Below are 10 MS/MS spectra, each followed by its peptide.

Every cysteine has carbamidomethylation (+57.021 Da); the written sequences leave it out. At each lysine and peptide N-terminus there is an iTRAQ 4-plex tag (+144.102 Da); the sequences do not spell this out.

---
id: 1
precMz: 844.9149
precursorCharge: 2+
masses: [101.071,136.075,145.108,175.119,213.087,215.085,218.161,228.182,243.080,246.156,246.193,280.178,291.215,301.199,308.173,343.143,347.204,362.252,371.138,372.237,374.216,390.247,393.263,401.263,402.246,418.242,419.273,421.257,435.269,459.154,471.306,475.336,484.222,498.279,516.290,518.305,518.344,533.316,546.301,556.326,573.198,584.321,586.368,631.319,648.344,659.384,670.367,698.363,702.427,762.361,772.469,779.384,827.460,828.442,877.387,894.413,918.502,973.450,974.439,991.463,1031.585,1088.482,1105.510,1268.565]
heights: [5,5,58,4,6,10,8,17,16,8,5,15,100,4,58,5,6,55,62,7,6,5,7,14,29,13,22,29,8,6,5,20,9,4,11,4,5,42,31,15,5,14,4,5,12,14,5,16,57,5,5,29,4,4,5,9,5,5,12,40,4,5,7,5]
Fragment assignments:
* 291.215 = y1+
* 419.273 = y2+
* 533.316 = y3+
* 648.344 = y4+
* 779.384 = y5+
* 894.413 = y6+
* 991.463 = y7+
* 1105.510 = y8+
* 1268.565 = y9+
* 308.173 = b1+
* 421.257 = b2+
* 584.321 = b3+
* 698.363 = b4+
* 401.263 = y2-H2O+
* 402.246 = y2-NH3+
* 516.290 = y3-NH3+
* 631.319 = y4-NH3+
* 762.361 = y5-NH3+
* 877.387 = y6-NH3+
* 973.450 = y7-H2O+
* 974.439 = y7-NH3+
* 1088.482 = y8-NH3+
* 280.178 = a1+
* 393.263 = a2+
* 556.326 = a3+
* 670.367 = a4+
* 213.087 = int PD
* 459.154 = int PDMD
* 573.198 = int PDMDN
* 101.071 = immonium Q
* 136.075 = immonium Y
* 145.108 = cleaved tag
Best hit: YLYNPDMDNQK [confident, 99%]

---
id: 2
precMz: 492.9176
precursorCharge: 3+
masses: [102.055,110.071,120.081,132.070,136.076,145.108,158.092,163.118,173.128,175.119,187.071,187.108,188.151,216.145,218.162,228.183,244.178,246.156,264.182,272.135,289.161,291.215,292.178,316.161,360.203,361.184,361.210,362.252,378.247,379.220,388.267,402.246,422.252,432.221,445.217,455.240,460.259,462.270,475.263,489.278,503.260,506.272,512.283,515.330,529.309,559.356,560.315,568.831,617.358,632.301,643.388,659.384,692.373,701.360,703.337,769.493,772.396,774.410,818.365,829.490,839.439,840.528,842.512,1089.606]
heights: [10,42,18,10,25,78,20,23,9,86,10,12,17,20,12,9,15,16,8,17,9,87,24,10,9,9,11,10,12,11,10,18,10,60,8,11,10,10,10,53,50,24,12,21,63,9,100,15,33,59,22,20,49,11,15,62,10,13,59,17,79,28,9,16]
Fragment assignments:
* 175.119 = y1+
* 289.161 = y2+
* 402.246 = y3+
* 489.278 = y4+
* 560.315 = y5+
* 659.384 = y6+
* 774.410 = y7+
* 216.145 = b1+
* 432.221 = b3+
* 503.260 = b4+
* 632.301 = b5+
* 703.337 = b6+
* 818.365 = b7+
* 158.092 = y1-NH3+
* 272.135 = y2-NH3+
* 188.151 = a1+
* 475.263 = a4+
* 102.055 = immonium E
* 145.108 = cleaved tag
Best hit: ATDAEADVASLNR [confident, 99%]

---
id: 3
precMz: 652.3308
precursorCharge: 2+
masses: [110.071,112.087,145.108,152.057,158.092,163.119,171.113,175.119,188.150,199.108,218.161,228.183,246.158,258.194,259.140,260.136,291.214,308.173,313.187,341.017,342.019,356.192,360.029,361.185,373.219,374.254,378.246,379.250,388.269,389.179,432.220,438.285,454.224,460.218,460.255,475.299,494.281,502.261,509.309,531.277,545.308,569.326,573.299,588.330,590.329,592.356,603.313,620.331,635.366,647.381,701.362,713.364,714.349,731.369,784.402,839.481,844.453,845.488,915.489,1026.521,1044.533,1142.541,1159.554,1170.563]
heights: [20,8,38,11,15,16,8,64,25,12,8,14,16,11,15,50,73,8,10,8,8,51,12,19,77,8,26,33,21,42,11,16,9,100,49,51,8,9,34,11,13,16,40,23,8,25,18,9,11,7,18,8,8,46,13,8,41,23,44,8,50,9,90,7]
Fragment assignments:
* 175.119 = y1+
* 373.219 = y3+
* 502.261 = y4+
* 603.313 = y5+
* 731.369 = y6+
* 844.453 = y7+
* 915.489 = y8+
* 1044.533 = y9+
* 260.136 = b1+
* 389.179 = b2+
* 460.218 = b3+
* 573.299 = b4+
* 701.362 = b5+
* 158.092 = y1-NH3+
* 259.140 = y2-NH3+
* 356.192 = y3-NH3+
* 713.364 = y6-H2O+
* 714.349 = y6-NH3+
* 1026.521 = y9-H2O+
* 784.402 = b6-H2O+
* 361.185 = a2+
* 432.220 = a3+
* 545.308 = a4+
* 171.113 = int PT-CO
* 199.108 = int PT
* 313.187 = int AIQ
* 112.087 = immonium R-NH3
* 145.108 = cleaved tag
Best hit: DEAIQTEPTR [confident, 99%]

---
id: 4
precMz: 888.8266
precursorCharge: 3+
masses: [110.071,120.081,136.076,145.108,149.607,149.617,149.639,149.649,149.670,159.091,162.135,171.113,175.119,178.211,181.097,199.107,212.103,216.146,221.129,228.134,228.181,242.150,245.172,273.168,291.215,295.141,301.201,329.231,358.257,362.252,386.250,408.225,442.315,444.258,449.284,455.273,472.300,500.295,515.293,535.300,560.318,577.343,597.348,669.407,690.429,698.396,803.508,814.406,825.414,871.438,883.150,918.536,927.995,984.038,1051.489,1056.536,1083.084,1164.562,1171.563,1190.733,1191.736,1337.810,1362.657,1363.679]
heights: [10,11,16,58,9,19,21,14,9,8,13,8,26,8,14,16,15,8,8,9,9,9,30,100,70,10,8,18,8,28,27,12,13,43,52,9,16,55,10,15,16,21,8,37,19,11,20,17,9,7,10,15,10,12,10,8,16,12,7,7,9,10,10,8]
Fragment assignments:
* 291.215 = y1+
* 362.252 = y2+
* 449.284 = y3+
* 577.343 = y4+
* 690.429 = y5+
* 803.508 = y6+
* 918.536 = y7+
* 1190.733 = y8+
* 1337.810 = y9+
* 669.407 = y9++
* 984.038 = y15++
* 1083.084 = y17++
* 273.168 = b1+
* 386.250 = b2+
* 500.295 = b3+
* 597.348 = b4+
* 698.396 = b5+
* 560.318 = y4-NH3+
* 245.172 = a1+
* 358.257 = a2+
* 472.300 = a3+
* 883.150 = precursor-NH3+++
* 171.113 = int LG
* 181.097 = int PT-H2O
* 199.107 = int PT
* 212.103 = int NP
* 228.134 = int IN
* 242.150 = int LQ
* 535.300 = int DFK
* 120.081 = immonium F
* 145.108 = cleaved tag
* 1191.736 = y8+ isotope
Best hit: QINPTLGSQEDFKDLLQSAK [confident, 99%]

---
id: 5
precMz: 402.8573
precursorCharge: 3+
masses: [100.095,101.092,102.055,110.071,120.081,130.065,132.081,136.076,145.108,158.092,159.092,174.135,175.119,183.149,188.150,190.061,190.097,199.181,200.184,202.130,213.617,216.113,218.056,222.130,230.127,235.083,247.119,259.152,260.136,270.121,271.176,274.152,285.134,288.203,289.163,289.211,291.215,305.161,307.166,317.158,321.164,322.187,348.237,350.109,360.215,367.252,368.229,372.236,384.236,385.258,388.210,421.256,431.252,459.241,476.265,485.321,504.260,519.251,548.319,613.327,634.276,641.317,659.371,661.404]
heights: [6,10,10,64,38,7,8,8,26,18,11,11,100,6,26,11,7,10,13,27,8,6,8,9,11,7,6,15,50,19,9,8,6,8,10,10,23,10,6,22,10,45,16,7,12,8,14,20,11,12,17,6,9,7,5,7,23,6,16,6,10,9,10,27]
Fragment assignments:
* 175.119 = y1+
* 322.187 = y2+
* 459.241 = y3+
* 230.127 = y3++
* 202.130 = b1+
* 388.210 = b2+
* 519.251 = b3+
* 634.276 = b4+
* 158.092 = y1-NH3+
* 305.161 = y2-NH3+
* 174.135 = a1+
* 360.215 = a2+
* 110.071 = immonium H
* 120.081 = immonium F
* 159.092 = immonium W
* 145.108 = cleaved tag
Best hit: GWMDNHFR [confident, 99%]

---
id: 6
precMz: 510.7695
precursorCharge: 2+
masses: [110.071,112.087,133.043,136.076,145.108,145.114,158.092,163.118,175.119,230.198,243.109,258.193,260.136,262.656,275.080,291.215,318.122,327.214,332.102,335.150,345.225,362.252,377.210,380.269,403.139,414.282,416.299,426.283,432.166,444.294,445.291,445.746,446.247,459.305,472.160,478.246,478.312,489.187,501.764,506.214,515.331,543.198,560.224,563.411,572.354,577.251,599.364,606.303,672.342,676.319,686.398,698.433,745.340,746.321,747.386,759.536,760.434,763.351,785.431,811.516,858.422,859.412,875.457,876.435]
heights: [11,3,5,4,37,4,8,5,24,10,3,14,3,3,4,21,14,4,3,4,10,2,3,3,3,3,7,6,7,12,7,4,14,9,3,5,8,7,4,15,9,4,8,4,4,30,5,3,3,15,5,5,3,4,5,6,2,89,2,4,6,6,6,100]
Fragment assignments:
* 175.119 = y1+
* 335.150 = y2+
* 506.214 = y4+
* 577.251 = y5+
* 676.319 = y6+
* 763.351 = y7+
* 258.193 = b1+
* 345.225 = b2+
* 444.294 = b3+
* 515.331 = b4+
* 572.354 = b5+
* 686.398 = b6+
* 158.092 = y1-NH3+
* 318.122 = y2-NH3+
* 432.166 = y3-NH3+
* 489.187 = y4-NH3+
* 560.224 = y5-NH3+
* 745.340 = y7-H2O+
* 746.321 = y7-NH3+
* 327.214 = b2-H2O+
* 426.283 = b3-H2O+
* 230.198 = a1+
* 416.299 = a3+
* 501.764 = precursor-H2O++
* 243.109 = int AGN
* 275.080 = int NC
* 332.102 = int GNC
* 403.139 = int AGNC
* 112.087 = immonium R-NH3
* 133.043 = immonium C(cam)
* 145.108 = cleaved tag
Best hit: LSVAGNCR [confident, 99%]

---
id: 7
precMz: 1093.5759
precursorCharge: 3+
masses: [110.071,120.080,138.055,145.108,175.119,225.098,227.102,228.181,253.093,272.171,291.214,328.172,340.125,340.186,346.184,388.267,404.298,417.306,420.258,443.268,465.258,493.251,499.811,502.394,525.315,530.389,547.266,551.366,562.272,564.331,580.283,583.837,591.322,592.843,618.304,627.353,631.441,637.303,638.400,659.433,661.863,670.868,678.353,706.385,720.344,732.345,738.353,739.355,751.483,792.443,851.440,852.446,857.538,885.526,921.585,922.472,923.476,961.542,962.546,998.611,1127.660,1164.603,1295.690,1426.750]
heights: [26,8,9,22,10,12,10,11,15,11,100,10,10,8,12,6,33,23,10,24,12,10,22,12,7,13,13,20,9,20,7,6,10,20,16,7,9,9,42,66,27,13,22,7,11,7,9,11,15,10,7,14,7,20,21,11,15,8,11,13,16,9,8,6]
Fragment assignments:
* 291.214 = y1+
* 404.298 = y2+
* 551.366 = y3+
* 638.400 = y4+
* 751.483 = y5+
* 921.585 = y7+
* 417.306 = b1+
* 530.389 = b2+
* 659.433 = b3+
* 885.526 = b5+
* 443.268 = b5++
* 998.611 = b6+
* 499.811 = b6++
* 1127.660 = b7+
* 564.331 = b7++
* 592.843 = b8++
* 583.837 = b8-H2O++
* 627.353 = b9-H2O++
* 670.868 = b10-H2O++
* 706.385 = b11-H2O++
* 502.394 = a2+
* 631.441 = a3+
* 857.538 = a5+
* 225.098 = int SH
* 227.102 = int EP
* 253.093 = int HD
* 340.125 = int SHD
* 340.186 = int IEP
* 110.071 = immonium H
* 120.080 = immonium F
* 145.108 = cleaved tag
Best hit: KIEPELEGSSAVTSHDSSTNGLISFIK [fairly confident, 90%]

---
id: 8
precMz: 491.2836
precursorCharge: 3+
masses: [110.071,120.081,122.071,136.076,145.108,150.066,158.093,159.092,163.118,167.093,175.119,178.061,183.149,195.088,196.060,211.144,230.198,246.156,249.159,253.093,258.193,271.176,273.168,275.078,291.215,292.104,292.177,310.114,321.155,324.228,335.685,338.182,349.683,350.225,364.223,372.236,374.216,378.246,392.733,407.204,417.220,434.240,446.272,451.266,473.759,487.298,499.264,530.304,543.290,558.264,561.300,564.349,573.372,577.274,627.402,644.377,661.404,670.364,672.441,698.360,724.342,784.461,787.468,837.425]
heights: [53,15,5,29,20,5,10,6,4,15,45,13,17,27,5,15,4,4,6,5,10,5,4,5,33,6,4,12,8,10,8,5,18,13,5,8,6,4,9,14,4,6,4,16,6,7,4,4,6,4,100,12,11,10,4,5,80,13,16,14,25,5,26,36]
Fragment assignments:
* 175.119 = y1+
* 338.182 = y2+
* 451.266 = y3+
* 564.349 = y4+
* 661.404 = y5+
* 258.193 = b1+
* 446.272 = b3+
* 561.300 = b4+
* 698.360 = b5+
* 349.683 = b5++
* 158.093 = y1-NH3+
* 321.155 = y2-NH3+
* 434.240 = y3-NH3+
* 644.377 = y5-NH3+
* 543.290 = b4-H2O+
* 230.198 = a1+
* 670.364 = a5+
* 183.149 = int IP-CO
* 211.144 = int IP
* 253.093 = int DH
* 324.228 = int IPI
* 110.071 = immonium H
* 136.076 = immonium Y
* 145.108 = cleaved tag
Best hit: LSTDHIPILYR [confident, 99%]

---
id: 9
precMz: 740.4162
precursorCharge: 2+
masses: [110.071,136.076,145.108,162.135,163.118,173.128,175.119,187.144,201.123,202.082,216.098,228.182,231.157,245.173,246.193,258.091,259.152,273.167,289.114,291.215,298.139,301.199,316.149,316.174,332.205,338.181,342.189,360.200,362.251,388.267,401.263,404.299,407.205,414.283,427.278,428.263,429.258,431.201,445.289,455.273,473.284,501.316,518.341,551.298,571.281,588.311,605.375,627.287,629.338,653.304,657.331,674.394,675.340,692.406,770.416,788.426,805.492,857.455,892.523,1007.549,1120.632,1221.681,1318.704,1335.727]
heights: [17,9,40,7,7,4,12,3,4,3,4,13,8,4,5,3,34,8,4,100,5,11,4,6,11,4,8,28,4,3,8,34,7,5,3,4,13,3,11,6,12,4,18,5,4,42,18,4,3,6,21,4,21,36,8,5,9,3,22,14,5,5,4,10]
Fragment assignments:
* 291.215 = y1+
* 404.299 = y2+
* 518.341 = y3+
* 605.375 = y4+
* 692.406 = y5+
* 805.492 = y6+
* 892.523 = y7+
* 1007.549 = y8+
* 1120.632 = y9+
* 1221.681 = y10+
* 259.152 = b1+
* 360.200 = b2+
* 473.284 = b3+
* 588.311 = b4+
* 675.340 = b5+
* 788.426 = b6+
* 501.316 = y3-NH3+
* 674.394 = y5-H2O+
* 342.189 = b2-H2O+
* 455.273 = b3-H2O+
* 571.281 = b4-NH3+
* 657.331 = b5-H2O+
* 770.416 = b6-H2O+
* 857.455 = b7-H2O+
* 231.157 = a1+
* 332.205 = a2+
* 445.289 = a3+
* 173.128 = int SI-CO
* 201.123 = int SI
* 202.082 = int SN
* 289.114 = int SSN
* 298.139 = int LDS-H2O
* 316.149 = int LDS
* 145.108 = cleaved tag
Best hit: NTLDSISSNIK [confident, 99%]

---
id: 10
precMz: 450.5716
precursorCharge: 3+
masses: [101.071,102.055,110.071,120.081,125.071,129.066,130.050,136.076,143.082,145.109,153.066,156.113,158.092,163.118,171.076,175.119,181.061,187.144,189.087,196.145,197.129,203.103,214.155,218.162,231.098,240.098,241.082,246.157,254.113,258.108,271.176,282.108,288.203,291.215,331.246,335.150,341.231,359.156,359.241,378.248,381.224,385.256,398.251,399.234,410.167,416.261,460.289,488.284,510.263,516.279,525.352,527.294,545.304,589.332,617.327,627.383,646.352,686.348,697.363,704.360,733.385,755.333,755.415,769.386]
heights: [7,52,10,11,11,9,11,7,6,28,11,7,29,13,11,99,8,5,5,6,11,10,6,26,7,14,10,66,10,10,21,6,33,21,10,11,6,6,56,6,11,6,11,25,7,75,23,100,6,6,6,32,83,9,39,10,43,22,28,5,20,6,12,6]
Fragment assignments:
* 175.119 = y1+
* 288.203 = y2+
* 416.261 = y3+
* 545.304 = y4+
* 646.352 = y5+
* 733.385 = y6+
* 246.157 = b1+
* 359.241 = b2+
* 488.284 = b3+
* 617.327 = b4+
* 704.360 = b5+
* 158.092 = y1-NH3+
* 271.176 = y2-NH3+
* 398.251 = y3-H2O+
* 399.234 = y3-NH3+
* 527.294 = y4-H2O+
* 341.231 = b2-H2O+
* 686.348 = b5-H2O+
* 218.162 = a1+
* 331.246 = a2+
* 460.289 = a3+
* 589.332 = a4+
* 171.076 = int ST-H2O
* 189.087 = int ST
* 203.103 = int TE-CO
* 231.098 = int TE
* 240.098 = int EQ-H2O
* 258.108 = int EQ
* 359.156 = int TEQ
* 101.071 = immonium Q
* 102.055 = immonium E
* 145.109 = cleaved tag
Best hit: TLEESTEQIR [confident, 99%]

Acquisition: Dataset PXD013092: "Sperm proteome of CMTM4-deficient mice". The sample derives from Mus musculus. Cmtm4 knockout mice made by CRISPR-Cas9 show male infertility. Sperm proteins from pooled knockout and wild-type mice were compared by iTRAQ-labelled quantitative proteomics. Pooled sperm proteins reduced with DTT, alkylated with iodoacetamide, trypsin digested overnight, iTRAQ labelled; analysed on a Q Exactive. Recorded for this sample: material: sperm; itraq mix: Cmtm4 knockout and wild type. The enzyme used for digestion was trypsin. The instrument in this experiment was Q Exactive.